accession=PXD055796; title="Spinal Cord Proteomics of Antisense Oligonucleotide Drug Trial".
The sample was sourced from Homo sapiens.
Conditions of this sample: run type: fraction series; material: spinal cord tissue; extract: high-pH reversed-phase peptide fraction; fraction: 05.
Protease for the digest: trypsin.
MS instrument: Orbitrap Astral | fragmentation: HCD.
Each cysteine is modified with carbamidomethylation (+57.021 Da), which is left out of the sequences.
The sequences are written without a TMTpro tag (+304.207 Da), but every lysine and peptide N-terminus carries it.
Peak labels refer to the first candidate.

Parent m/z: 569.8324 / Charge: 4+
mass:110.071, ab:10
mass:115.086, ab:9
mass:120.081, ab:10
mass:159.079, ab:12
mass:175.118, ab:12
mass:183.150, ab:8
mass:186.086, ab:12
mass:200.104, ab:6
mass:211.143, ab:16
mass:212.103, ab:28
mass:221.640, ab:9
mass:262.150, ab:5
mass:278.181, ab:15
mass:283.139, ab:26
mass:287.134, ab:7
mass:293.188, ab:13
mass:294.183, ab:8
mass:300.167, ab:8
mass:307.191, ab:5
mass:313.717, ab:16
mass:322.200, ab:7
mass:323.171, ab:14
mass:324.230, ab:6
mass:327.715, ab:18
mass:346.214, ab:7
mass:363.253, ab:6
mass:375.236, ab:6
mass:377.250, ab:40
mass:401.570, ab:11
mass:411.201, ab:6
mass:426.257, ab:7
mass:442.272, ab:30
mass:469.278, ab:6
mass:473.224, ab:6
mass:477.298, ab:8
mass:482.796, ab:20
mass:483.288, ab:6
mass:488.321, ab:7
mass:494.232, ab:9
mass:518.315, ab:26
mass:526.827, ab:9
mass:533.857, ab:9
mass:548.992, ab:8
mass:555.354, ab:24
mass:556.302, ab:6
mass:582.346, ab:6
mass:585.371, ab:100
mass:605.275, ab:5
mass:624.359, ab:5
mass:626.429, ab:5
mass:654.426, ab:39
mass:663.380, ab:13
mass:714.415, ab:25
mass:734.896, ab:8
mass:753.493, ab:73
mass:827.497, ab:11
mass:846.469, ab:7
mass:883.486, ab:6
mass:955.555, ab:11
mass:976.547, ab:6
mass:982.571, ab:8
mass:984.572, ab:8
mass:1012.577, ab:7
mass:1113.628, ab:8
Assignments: 175.12 y1 +R, 262.15 y2 +S, 375.24 y3 +L, 488.32 y4 +L, 585.37 y5 +P, 293.19 y5++, 714.42 y6 +E, 827.50 y7 +L, 955.56 y8 +Q, 1012.58 y9 +G, 1113.63 y10 +T, 442.27 b1 +H, 221.64 b1++, 555.35 b2 +L, 278.18 b2++, 654.43 b3 +V, 327.72 b3++, 753.49 b4 +V, 377.25 b4++, 482.80 b6++ +PN, 518.32 b7++ +A, 582.35 b8++ +Q, 846.47 b13++, 469.28 y8-H2O++, 624.36 b9-NH3++, 626.43 a3, 183.15 PL-CO internal, 186.09 NA internal, 200.10 AQ internal, 211.14 PL internal, 212.10 PN internal, 283.14 PNA internal, 287.13 QTG internal, 324.23 PLL internal, 411.20 PNAQ internal, 110.07 imm(H)
Best match: HLVVPNAQTGQLEPLLSR
ID confidence: 99%
PTMs: only the fixed ones; Chemical formula: C95[13C]7H171N27[15N]2O29; Calculated mass: 2275.2973 Da; Precursor mass error: +1.4 ppm; Explained intensity: 74%; Organism: Homo sapiens; Order taken from the database: P5-N6